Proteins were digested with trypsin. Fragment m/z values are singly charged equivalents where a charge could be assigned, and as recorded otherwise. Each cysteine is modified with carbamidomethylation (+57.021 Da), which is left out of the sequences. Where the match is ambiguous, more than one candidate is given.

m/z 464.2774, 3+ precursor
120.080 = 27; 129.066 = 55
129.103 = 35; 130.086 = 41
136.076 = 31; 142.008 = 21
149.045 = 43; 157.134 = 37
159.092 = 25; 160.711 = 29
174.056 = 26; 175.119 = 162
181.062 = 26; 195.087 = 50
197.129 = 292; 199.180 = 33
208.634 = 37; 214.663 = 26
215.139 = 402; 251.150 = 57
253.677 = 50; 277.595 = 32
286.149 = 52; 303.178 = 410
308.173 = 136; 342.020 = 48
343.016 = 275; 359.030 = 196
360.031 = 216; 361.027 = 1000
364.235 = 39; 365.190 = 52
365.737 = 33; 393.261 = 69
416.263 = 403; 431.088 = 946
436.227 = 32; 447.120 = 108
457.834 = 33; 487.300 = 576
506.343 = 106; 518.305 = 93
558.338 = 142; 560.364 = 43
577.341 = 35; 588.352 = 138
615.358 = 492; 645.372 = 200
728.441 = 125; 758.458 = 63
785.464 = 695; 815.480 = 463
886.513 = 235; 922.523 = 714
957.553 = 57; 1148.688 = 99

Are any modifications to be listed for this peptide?
No, none to report.

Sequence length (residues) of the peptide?
Its length is 13 residues.

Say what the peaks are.
175.119 is y1 +R; 303.178 is y2 +Q; 416.263 is y3 +I; 208.634 is y3^2; 487.300 is y4 +A; 558.338 is y5 +A; 615.358 is y6 +G; 728.441 is y7 +L; 785.464 is y8 +G; 922.523 is y9 +H; 518.305 is y10^2 +L; 1148.688 is y11 +I; 286.149 is y2-NH3; 588.352 is b5-H2O; 645.372 is b6-H2O; 758.458 is b7-H2O; 815.480 is b8-H2O; 886.513 is b9-H2O; 957.553 is b10-H2O; 215.139 is a2; 129.066 is int. GA; 195.087 is int. HG; 251.150 is int. LH; 308.173 is int. LHG; 364.235 is int. ILH; 365.190 is int. HGLG

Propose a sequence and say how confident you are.
EIILHGLGAAIQR
Posterior probability: 99%
Not ruled out: none found

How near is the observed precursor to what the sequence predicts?
Theoretical m/z 464.2770; mass error +0.8 ppm.

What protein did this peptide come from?
Ribonuclease P protein subunit p20 (LOC113501904, A0A7E5WEA7, Trichoplusia ni), residues 67 to 79.